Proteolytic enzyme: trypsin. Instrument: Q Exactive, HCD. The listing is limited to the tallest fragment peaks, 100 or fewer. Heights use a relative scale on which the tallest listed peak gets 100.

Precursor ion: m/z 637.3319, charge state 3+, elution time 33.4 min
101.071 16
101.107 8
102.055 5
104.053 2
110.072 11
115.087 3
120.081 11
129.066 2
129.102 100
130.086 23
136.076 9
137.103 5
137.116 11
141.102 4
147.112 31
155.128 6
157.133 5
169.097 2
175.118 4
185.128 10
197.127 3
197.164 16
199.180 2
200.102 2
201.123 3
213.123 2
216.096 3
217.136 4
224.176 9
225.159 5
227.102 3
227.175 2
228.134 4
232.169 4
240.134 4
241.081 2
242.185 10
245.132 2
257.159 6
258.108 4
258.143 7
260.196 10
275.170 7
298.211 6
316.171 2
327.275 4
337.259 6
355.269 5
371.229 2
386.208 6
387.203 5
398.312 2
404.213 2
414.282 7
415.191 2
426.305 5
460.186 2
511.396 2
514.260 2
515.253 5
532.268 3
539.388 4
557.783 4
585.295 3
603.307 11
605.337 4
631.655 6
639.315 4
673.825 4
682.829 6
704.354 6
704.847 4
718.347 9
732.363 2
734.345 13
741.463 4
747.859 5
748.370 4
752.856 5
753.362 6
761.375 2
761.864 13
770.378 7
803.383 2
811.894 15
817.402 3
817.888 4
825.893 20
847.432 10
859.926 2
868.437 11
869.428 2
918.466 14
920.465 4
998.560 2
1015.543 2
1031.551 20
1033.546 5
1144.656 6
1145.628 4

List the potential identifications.
REELGFRPEYSASQLK (almost certain, 99%)

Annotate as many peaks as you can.
101.071: Q immonium, 101.107: K immonium, 102.055: E immonium, 120.081: F immonium, 129.102: y(1)-18, 130.086: y(1)-17, 136.076: Y immonium, 147.112: y(1), 242.185: y(2)-18, 260.196: y(2), 371.229: y(3)-17, 415.191: b(3), 557.783: b(9)^2, 585.295: b(5), 631.655: p-17^3, 639.315: b(10)^2, 673.825: b(11)-18^2, 682.829: b(11)^2, 718.347: b(12)^2, 732.363: b(6), 752.856: b(13)-18^2, 753.362: b(13)-18^2 isotope, 761.864: b(13)^2, 825.893: b(14)^2, 868.437: y(15)-18^2

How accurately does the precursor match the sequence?
Calc. m/z 637.3304, error +2.4 ppm.

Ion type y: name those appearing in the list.
y1 and y2.